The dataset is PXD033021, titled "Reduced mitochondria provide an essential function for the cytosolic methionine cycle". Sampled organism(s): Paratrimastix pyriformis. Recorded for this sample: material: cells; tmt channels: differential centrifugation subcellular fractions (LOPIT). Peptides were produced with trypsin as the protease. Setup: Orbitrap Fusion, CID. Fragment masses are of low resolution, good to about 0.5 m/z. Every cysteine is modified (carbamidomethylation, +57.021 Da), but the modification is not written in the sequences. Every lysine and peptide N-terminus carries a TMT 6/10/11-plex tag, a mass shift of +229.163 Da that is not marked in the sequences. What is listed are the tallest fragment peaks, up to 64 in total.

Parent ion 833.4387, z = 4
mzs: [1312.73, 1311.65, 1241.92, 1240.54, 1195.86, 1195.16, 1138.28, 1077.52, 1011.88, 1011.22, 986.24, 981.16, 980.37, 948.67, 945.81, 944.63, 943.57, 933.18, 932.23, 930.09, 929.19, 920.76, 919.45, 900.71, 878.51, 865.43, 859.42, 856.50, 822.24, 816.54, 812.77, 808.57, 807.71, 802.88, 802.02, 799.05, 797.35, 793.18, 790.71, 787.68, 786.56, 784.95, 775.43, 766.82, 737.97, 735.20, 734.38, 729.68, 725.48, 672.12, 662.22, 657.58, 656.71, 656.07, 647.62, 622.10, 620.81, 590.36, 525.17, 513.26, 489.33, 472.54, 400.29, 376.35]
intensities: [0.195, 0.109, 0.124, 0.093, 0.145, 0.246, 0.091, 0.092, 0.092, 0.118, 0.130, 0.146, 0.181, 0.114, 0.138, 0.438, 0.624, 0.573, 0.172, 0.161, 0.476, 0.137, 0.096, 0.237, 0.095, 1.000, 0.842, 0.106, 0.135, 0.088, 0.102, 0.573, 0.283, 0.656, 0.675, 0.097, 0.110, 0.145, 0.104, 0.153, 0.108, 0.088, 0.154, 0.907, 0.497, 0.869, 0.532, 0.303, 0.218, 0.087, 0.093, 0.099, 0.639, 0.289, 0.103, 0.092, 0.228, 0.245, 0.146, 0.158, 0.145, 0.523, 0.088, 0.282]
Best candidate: AVLTCTSDYAYGAGGFPAWGIPANATLK
P(correct): 99%
Modifications: only the fixed ones
Chemical formula: C147[13C]8H234N34[15N]2O43S
Calculated monoisotopic mass: 3329.7160 Da
Backbone bonds with an ion: 15 of 27
Protein: peptidylprolyl isomerase (PAPYR_5019, A0ABQ8UNS6)
Observed mass: 3329.726 Da
Peak assignments: y1 = 376.35, y2 = 489.33, y3 = 590.36, y5 = 775.43, y7 = 943.57, y7^2 = 472.54, y12^2 = 734.38, y15^2 = 865.43, y16^2 = 900.71, y17^2 = 929.19, b2 = 400.29, b3 = 513.26, b8 = 1077.52, b9 = 1240.54, b10 = 1311.65, b20^2 = 1138.28, y7 M+1 = 944.63